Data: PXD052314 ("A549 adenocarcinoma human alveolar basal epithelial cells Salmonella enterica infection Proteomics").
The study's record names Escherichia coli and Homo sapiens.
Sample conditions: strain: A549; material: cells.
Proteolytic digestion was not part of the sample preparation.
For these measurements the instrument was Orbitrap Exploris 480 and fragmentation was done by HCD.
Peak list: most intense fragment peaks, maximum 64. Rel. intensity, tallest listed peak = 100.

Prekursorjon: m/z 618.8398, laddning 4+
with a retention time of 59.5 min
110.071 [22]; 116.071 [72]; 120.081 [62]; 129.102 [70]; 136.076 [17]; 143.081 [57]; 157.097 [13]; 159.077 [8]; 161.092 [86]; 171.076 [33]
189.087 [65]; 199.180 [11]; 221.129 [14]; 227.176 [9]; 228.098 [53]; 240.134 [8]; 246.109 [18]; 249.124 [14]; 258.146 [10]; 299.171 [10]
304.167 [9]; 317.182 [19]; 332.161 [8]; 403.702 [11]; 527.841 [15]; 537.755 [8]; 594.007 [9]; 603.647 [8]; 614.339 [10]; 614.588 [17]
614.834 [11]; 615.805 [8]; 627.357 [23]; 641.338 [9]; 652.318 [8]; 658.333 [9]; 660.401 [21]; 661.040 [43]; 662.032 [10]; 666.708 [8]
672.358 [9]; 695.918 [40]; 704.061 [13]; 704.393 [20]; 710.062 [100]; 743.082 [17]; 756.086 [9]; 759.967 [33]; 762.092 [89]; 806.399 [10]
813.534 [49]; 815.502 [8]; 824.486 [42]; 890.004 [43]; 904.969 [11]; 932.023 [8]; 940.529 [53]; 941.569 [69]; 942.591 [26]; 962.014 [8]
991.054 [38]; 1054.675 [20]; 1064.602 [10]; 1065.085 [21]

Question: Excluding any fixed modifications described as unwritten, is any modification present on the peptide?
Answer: Nope.

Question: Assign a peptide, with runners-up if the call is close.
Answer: STGVFTTMEKAGAHLQGGAKRVII - confident

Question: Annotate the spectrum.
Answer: 110.071 H immonium | 120.081 F immonium | 129.102 internal GV-CO | 157.097 internal GV | 159.077 internal TG | 161.092 a_2+ | 171.076 b_2-H2O+ | 189.087 b_2+ | 221.129 internal FT-CO | 227.176 y_2-H2O+ | 228.098 b_3-H2O+ | 240.134 internal EK-H2O | 246.109 b_3+ | 249.124 internal FT | 258.146 internal EK | 299.171 internal LQG | 304.167 internal GVF | 527.841 y_10++ | 614.339 precursor-H2O++++ | 614.588 precursor-NH3++++ | 614.834 precursor-NH3++++ 13C | 627.357 y_18+++ | 658.333 b_20+++ | 660.401 y_13++ | 661.040 y_19+++ | 695.918 y_14++ | 710.062 y_20+++ | 743.082 y_21+++ | 759.967 y_15++ | 762.092 y_22+++ | 813.534 y_8+ | 824.486 y_16++ | 890.004 y_17++ | 932.023 y_18-NH3++ | 940.529 y_18++ | 991.054 y_19++ | 1054.675 y_10+

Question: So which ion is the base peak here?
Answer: m/z 710.062 is labelled y_20+++, which refers to the last 20 residues (FTTMEKAGAHLQGGAKRVII), charge 3+.

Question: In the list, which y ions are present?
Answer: y8, y10, y13, y14, y15, y16, y17, y18, y19, y20, y21 and y22.

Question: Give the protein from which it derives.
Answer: Glyceraldehyde-3-phosphate dehydrogenase (GAPDH, P04406, Homo sapiens), residues 98 to 121.